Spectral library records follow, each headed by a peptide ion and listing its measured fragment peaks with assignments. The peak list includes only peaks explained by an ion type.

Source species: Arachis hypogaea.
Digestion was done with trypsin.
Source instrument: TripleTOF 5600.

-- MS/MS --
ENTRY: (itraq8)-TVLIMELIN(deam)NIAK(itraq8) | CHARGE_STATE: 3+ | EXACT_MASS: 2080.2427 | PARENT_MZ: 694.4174
m/z  intensidad  asignación
104.053  123  Imm-M
229.118  45  int(IN(deam))
230.076  91  int(N(deam)N)
374.173  79  int(IME)
406.256  254  b1
451.315  355  y1
487.317  153  b2-H2O
504.343  43  y2-H2O
505.327  373  b2
522.352  999  y2
590.412  109  a3
618.411  969  b3
635.430  60  y3
731.501  112  b4
749.471  52  y4
847.476  97  y5-NH3
862.530  198  b5
864.499  109  y5
991.578  77  b6
1104.657  45  b7
1332.762  51  b9
Confidence in the match: probable, 95%

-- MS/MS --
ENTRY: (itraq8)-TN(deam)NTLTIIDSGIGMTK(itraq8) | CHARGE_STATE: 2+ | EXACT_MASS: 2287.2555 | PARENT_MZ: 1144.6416
m/z  intensidad  asignación
305.210  19  tag ion
451.311  36  y1
521.282  101  b2
552.360  21  y2
635.336  12  b3
683.415  12  y3
718.356  10  b4-H2O
736.384  13  b4
740.418  57  y4
849.451  29  b5
853.510  10  y5
932.495  13  b6-H2O
950.509  25  b6
997.583  22  y7
1045.587  16  b7-H2O
1063.594  20  b7
1112.603  23  y8
1176.668  15  b8
1291.710  18  b9
2288.253  999  precursor
Confidence in the match: probable, 95%